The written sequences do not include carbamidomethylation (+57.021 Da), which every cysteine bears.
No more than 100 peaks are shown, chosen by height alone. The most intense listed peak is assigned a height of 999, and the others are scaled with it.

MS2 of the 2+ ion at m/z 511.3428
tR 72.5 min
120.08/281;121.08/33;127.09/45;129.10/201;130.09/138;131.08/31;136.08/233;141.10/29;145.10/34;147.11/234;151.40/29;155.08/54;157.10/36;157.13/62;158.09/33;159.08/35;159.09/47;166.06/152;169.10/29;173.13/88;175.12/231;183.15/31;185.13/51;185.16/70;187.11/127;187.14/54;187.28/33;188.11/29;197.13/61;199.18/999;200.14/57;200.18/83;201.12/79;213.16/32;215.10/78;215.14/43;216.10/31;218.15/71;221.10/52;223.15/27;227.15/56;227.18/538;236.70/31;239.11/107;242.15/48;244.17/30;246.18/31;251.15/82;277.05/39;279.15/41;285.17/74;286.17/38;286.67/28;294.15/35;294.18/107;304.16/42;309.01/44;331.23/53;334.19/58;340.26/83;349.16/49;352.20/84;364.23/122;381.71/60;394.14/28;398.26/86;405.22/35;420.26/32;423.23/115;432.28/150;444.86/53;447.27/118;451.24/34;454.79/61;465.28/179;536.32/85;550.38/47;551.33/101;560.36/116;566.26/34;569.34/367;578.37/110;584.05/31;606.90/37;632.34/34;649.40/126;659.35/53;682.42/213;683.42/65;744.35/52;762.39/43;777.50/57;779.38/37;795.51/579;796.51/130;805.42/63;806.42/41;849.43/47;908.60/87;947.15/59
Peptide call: IILIHTLAK (0.99)
Mods: none
Share of listed intensity explained: 59%
Species: Homo sapiens
Residues whose order the peaks leave open: none
What each peak is: [(129.10, "y1-18"), (130.09, "y1-17"), (147.11, "y1"), (157.13, "internal-LA-28"), (185.13, "internal-LA"), (187.14, "internal-TL-28"), (197.13, "internal-TL-18"), (199.18, "a2"), (200.14, "y2-18"), (200.18, "a2 iso1"), (201.12, "y2-17"), (215.14, "internal-TL"), (218.15, "y2"), (221.10, "internal-HT-18"), (223.15, "internal-IH-28"), (227.18, "b2"), (239.11, "internal-HT"), (251.15, "internal-IH"), (285.17, "y5^2+"), (331.23, "y3"), (334.19, "internal-IHT-18"), (340.26, "b3"), (352.20, "internal-IHT"), (364.23, "internal-LIH"), (398.26, "y7^2+"), (423.23, "internal-HTLA"), (432.28, "y4"), (454.79, "y8^2+"), (465.28, "internal-LIHT"), (551.33, "y5-18"), (569.34, "y5"), (682.42, "y6"), (777.50, "y7-18"), (795.51, "y7"), (796.51, "y7 iso1"), (908.60, "y8")]

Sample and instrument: This sample is of Homo sapiens origin. Conditions of this sample: strain: HEK 293 Jump In T-REx; material: cells; genotype: overexpression of strep-HA-tagged SLC15A3; treatment: doxycycline induction; dose: 1 µg/mL doxycycline; time: 24 h induction; medium: high-glucose DMEM with 10% FBS; extract: StrepTactin affinity purification. The protease here was trypsin. Mass spectrometer Q Exactive, fragmentation HCD.